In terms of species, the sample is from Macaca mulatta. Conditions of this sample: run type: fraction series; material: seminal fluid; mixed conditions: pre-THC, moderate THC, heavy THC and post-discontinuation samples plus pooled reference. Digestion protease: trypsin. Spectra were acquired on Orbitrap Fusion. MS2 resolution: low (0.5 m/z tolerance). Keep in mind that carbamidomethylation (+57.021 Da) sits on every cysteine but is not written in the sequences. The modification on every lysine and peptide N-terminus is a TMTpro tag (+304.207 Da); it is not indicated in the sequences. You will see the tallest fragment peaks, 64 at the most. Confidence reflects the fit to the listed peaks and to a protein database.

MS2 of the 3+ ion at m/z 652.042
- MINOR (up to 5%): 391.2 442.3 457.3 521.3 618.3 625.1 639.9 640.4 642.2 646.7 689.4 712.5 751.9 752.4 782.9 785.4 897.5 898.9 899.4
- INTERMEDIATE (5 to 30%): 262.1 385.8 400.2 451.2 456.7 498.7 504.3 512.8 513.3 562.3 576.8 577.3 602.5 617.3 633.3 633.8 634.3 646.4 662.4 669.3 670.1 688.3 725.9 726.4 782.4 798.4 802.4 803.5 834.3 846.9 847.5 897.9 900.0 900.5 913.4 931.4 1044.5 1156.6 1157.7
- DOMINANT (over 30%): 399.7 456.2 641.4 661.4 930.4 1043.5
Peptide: EQVHLIQNAIIESR (near certain)
PTMs: only the fixed ones
Formula: C79[13C]7H145N23[15N]2O26
Calculated mass: 1953.0968 Da
Share of listed intensity explained: 64%
Bond coverage: 11 of 13
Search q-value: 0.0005
Protein: IZUMO family member 4 (IZUMO4, F6RDJ1)
Position in protein: 112-125
Species: Macaca mulatta
Explained peaks: [(262.1, "y2"), (391.2, "y3"), (504.3, "y4"), (617.3, "y5"), (688.3, "y6"), (802.4, "y7"), (930.4, "y8"), (1043.5, "y9"), (1156.6, "y10"), (562.3, "b2"), (661.4, "b3"), (798.4, "b4"), (399.7, "b4++"), (456.2, "b5++"), (512.8, "b6++"), (576.8, "b7++"), (633.8, "b8++"), (669.3, "b9++"), (725.9, "b10++"), (782.4, "b11++"), (846.9, "b12++"), (913.4, "y8-NH3"), (751.9, "y13-H2O++"), (633.3, "a3"), (646.4, "parent-H2O+++"), (618.3, "y5 13C"), (662.4, "b3 13C"), (689.4, "y6 13C"), (803.5, "y7 13C"), (931.4, "y8 13C"), (1044.5, "y9 13C"), (1157.7, "y10 13C")]